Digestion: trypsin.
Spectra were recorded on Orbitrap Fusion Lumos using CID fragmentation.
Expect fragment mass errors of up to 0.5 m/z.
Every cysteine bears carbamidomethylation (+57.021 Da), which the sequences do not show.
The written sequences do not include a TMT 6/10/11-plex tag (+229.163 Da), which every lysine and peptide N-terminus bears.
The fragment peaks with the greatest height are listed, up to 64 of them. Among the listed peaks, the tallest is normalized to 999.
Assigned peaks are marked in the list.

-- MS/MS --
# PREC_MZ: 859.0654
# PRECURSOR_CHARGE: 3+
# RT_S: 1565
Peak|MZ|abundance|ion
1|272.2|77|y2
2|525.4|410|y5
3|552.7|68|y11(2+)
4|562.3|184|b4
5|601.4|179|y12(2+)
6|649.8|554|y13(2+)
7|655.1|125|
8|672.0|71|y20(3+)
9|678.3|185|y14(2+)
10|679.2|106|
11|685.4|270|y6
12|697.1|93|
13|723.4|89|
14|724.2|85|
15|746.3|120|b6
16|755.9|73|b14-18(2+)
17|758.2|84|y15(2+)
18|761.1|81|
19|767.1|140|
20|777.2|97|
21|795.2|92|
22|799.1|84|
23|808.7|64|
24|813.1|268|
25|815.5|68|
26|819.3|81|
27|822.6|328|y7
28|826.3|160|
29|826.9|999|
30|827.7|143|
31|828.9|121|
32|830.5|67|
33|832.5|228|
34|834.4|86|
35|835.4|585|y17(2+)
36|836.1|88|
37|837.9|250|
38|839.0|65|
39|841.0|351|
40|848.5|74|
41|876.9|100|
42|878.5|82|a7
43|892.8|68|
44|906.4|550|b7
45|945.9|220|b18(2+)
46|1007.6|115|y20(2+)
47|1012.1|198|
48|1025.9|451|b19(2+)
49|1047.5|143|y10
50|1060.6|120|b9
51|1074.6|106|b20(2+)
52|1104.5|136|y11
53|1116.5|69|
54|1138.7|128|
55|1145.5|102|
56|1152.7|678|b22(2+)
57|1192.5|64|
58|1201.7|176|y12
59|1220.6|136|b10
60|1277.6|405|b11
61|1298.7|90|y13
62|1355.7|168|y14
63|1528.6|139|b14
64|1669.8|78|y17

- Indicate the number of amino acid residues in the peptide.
  It has 24 residues.

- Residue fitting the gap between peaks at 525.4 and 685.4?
  For a gap of 160.0, the match is cysteine (C) with carbamidomethylation, with residue mass 160.0.

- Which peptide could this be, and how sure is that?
  ASSSPSCPGCGPPGPGAHCPGVPR
Est. probability: 99%

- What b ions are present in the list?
  b4, b6, b7, b9, b10, b11, b14, b18, b19, b20 and b22.

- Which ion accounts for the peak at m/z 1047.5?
  The ion observed at m/z 1047.5 is y10. It represents the last 10 residues (PGAHCPGVPR), charge 1+.

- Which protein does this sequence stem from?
  Isoform 2 of 5'-nucleotidase domain-containing protein 2 (NT5DC2, Q9H857-2), residues 25 to 48.